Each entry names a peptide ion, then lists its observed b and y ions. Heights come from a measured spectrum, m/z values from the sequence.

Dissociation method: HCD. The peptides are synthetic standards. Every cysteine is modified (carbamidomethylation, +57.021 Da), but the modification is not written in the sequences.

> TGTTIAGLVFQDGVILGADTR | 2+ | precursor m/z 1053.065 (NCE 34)
```
[159.076,72] = b2
[175.119,238] = y1
[260.124,64] = b3
[276.167,1000] = y2
[361.172,45] = b4
[391.194,55] = y3
[462.231,30] = y4
[474.256,31] = b5
[519.252,271] = y5
[602.314,24] = b7
[632.336,195] = y6
[715.398,37] = b8
[745.420,197] = y7
[844.489,26] = y8
[901.510,741] = y9
[1016.537,225] = y10
[1144.596,246] = y11
[1291.664,899] = y12
[1390.733,642] = y13
[1503.817,126] = y14
[1560.838,554] = y15
[1631.875,538] = y16
[1744.959,58] = y17
```

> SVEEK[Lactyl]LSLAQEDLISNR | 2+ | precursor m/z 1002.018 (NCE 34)
```
[175.119,932] = y1
[187.108,336] = b2
[289.162,179] = y2
[316.150,253] = b3
[376.194,684] = y3
[445.193,140] = b4
[489.278,288] = y4
[602.362,672] = y5
[645.309,136] = b5
[717.389,267] = y6
[846.432,210] = y7
[974.490,459] = y8
[1045.527,955] = y9
[1157.605,205] = b10
[1158.611,493] = y10
[1245.643,1000] = y11
[1358.727,396] = y12
```

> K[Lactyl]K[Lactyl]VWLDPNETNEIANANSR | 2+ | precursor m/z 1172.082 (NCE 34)
```
[175.119,204] = y1
[376.194,51] = y3
[401.239,560] = b2
[500.308,582] = b3
[561.274,62] = y5
[632.311,168] = y6
[745.395,67] = y7
[1089.528,152] = y10
[1429.667,1000] = y13
[1544.694,179] = y14
[1657.778,119] = y15
[1843.857,121] = y16
```

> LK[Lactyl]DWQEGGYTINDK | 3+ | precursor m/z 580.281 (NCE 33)
```
[147.113,847] = y1
[262.140,146] = y2
[308.160,179] = b4^2
[314.207,950] = b2
[429.234,736] = b3
[575.264,861] = b9^2
[810.399,429] = y7
[872.415,312] = b6
[986.458,290] = b8
[1149.521,1000] = b9
```

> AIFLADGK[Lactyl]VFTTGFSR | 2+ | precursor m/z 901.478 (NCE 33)
```
[175.119,560] = y1
[185.128,675] = b2
[262.151,142] = y2
[332.197,833] = b3
[409.219,64] = y3
[445.281,134] = b4
[466.241,196] = y4
[567.289,287] = y5
[668.336,321] = y6
[815.405,831] = y7
[914.473,752] = y8
[1114.589,213] = y9
[1171.611,926] = y10
[1286.638,965] = y11
[1357.675,1000] = y12
[1470.759,334] = y13
[1617.827,119] = y14
```

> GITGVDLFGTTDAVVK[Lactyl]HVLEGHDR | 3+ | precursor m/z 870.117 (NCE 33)
```
[171.113,418] = b2
[175.119,396] = y1
[272.160,287] = b3
[290.146,58] = y2
[329.182,194] = b4
[427.205,71] = y3
[428.250,104] = b5
[481.744,40] = y8^2
[484.226,492] = y4
[543.277,121] = b6
[581.802,67] = y9^2
[613.269,225] = y5
[631.336,145] = y10^2
[656.361,56] = b7
[680.870,76] = y11^2
[716.389,312] = y12^2
[726.353,583] = y6
[773.902,92] = y13^2
[824.426,202] = y14^2
[825.421,469] = y7
[874.950,197] = y15^2
[903.461,891] = y16^2
[962.480,1000] = y8
[976.995,927] = y17^2
[1033.537,382] = y18^2
[1091.050,808] = y19^2
[1140.585,106] = y20^2
[1160.103,46] = b22^2
[1162.596,799] = y9
[1169.095,164] = y21^2
[1219.619,156] = y22^2
[1261.665,870] = y10
[1360.733,234] = y11
[1431.770,224] = y12
[1546.797,160] = y13
[1647.845,117] = y14
[1805.914,131] = y16
```

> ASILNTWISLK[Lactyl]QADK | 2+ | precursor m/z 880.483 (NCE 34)
```
[147.113,124] = y1
[159.076,69] = b2
[262.140,127] = y2
[272.160,414] = b3
[333.177,195] = y3
[385.245,99] = b4
[461.235,344] = y4
[499.287,26] = b5
[600.335,102] = b6
[661.352,532] = y5
[774.436,215] = y6
[786.414,19] = b7
[801.448,22] = y13^2
[861.468,1000] = y7
[899.499,37] = b8
[974.552,681] = y8
[986.531,9] = b9
[1160.631,523] = y9
[1261.679,297] = y10
[1375.722,359] = y11
[1488.806,102] = y12
```

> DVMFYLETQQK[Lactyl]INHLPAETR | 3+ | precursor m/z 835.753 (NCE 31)
```
[175.119,608] = y1
[215.103,618] = b2
[276.167,189] = y2
[346.143,327] = b3
[469.246,232] = y8^2
[525.788,52] = y9^2
[573.299,1000] = y5
[686.383,137] = y6
[689.875,262] = y11^2
[753.905,37] = y12^2
[823.442,33] = y7
[868.950,155] = y14^2
[925.492,29] = y15^2
[937.485,130] = y8
[1050.569,224] = y9
[1080.558,19] = y17^2
[1146.078,82] = y18^2
[1250.685,18] = y10
[1378.744,80] = y11
```

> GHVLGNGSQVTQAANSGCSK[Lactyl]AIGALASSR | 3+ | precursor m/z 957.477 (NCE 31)
```
[175.119,341] = y1
[195.088,100] = b2
[294.156,203] = b3
[349.183,125] = y3
[407.240,73] = b4
[420.220,31] = y4
[533.304,326] = y5
[604.341,63] = y6
[625.318,223] = b13^2
[661.363,1000] = y7
[774.447,479] = y8
[845.484,704] = y9
[850.417,257] = b9
[949.485,479] = b10
[1118.553,105] = y22^2
[1134.045,162] = b23^2
[1147.064,74] = y23^2
[1204.085,50] = y24^2
[1226.106,105] = b25^2
[1249.628,291] = b13
[1320.666,26] = b14
```

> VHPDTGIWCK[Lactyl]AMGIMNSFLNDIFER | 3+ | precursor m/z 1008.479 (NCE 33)
```
[175.119,579] = y1
[237.135,40] = b2
[304.162,261] = y2
[451.230,758] = y3
[564.314,650] = y4
[679.341,255] = y5
[793.384,1000] = y6
[979.479,247] = y16^2
[1525.693,168] = b13
```

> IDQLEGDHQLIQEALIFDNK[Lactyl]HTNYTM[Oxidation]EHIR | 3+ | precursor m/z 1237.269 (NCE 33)
```
[175.119,1000] = y1
[229.118,173] = b2
[288.203,167] = y2
[357.177,770] = b3
[425.262,441] = y3
[816.383,188] = y12^2
[908.411,367] = b8
[908.976,242] = b16^2
[1036.469,461] = b9
[1149.553,240] = b10
[1160.555,884] = y18^2
[1180.542,471] = y9
[1262.638,414] = b11
[1317.600,349] = y10
[1590.776,246] = b14
```